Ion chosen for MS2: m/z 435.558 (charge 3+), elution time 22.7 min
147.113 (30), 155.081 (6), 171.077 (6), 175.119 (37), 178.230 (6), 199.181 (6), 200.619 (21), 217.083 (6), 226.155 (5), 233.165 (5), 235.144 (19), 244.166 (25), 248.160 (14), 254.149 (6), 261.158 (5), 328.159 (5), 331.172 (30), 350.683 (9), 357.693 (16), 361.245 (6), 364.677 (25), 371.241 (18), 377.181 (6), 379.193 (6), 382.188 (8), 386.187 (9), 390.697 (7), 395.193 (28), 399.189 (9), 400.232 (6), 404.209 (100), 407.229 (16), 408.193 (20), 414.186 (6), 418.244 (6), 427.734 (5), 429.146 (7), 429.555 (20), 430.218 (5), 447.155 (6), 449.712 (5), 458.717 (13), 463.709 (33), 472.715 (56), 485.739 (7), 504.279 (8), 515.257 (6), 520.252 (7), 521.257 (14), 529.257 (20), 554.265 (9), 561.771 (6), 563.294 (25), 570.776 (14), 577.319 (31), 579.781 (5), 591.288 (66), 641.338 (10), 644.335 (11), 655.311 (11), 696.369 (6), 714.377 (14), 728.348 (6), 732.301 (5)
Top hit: RSSPYHSELTK
Probability: 99%
Mods: none; Monoisotopic mass: 1303.6521 Da; Explained intensity: 48%; Backbone bonds with an ion: 7 of 10; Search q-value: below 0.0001; Source protein: Protein SREK1IP1 (Srek1ip1, Q4V9W2); Residues: 142-152; Protein's organism: Mus musculus; Stretches of unproven order: R1-S3, P4-Y5
Annotation: y1 = 147.11 | y2 = 248.16 | y3 = 361.25 | y5 = 577.32 | y6 = 714.38 | y6²⁺ = 357.69 | b3 = 331.17 | b5 = 591.29 | b6 = 728.35 | b6²⁺ = 364.68 | b7²⁺ = 408.19 | b8²⁺ = 472.72 | b9²⁺ = 529.26 | b10²⁺ = 579.78 | y6-H2O = 696.37 | y7-H2O²⁺ = 430.22 | b7-H2O²⁺ = 399.19 | b8-H2O²⁺ = 463.71 | b9-H2O²⁺ = 520.25 | b10-H2O²⁺ = 570.78 | a5 = 563.29 | prec-H2O³⁺ = 429.56 | int(SE) = 217.08

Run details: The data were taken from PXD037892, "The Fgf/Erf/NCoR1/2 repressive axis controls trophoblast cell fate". The material is from Mus musculus. The proteins were cleaved with trypsin. Precursor fragmentation: HCD.